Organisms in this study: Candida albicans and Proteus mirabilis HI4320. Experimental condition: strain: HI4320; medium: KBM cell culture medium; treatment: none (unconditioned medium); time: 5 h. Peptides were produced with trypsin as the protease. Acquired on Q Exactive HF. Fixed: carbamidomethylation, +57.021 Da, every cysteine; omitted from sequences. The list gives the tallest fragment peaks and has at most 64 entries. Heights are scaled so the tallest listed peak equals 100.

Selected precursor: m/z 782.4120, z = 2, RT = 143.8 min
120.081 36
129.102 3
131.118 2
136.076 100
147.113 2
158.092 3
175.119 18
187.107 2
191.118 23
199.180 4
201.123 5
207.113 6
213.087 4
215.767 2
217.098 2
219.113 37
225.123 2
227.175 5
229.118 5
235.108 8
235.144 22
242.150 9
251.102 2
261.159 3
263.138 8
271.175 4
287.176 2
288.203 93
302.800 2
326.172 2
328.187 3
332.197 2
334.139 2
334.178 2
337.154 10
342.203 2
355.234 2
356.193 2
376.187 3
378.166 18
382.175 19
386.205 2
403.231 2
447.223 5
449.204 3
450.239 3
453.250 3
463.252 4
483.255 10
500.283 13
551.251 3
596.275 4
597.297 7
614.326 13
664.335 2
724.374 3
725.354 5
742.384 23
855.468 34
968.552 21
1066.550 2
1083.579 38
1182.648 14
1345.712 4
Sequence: FAYVDILQNPDIR
ID confidence: 99%
PTMs: none | Elemental formula: C72H110N18O21 | Calculated monoisotopic mass: 1562.8093 Da | Precursor mass error: +0.1 ppm | Bond coverage: 11 of 12 | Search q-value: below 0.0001 | From protein: Glutaredoxin (PMI1394, B4EWM4) | Protein's organism: Proteus mirabilis | Measured neutral mass: 1562.809 Da | Residues the ladder does not order: F1-A2
Peak assignments: 136.076 is imm Y, 288.203 is y2, 1083.579 is y9, 219.113 is b2, 120.081 is imm F, 855.468 is y7, 742.384 is y6, 191.118 is a2, 235.144 is int(YV-CO), 968.552 is y8, 382.175 is b3, 175.119 is y1, 378.166 is int(YVD), 1182.648 is y10, 614.326 is y5, 500.283 is y4, 483.255 is y4-NH3, 242.150 is int(LQ), 263.138 is int(YV), 235.108 is int(AY), 597.297 is y5-NH3, 207.113 is int(AY-CO), 229.118 is int(DI), 725.354 is y6-NH3, 201.123 is int(DI-CO), 227.175 is int(IL), 1345.712 is y11, 271.175 is y2-NH3, 199.180 is int(IL-CO), 213.087 is int(PD), 596.275 is b5, 449.204 is int(AYVD), 328.187 is int(VDI), 724.374 is y6-H2O, 158.092 is y1-NH3, 342.203 is int(DIL), 386.205 is y3-NH3, 1066.550 is y9-NH3, 355.234 is int(ILQ), 334.178 is int(AYV), 326.172 is int(PDI), 403.231 is y3, 356.193 is int(LQN)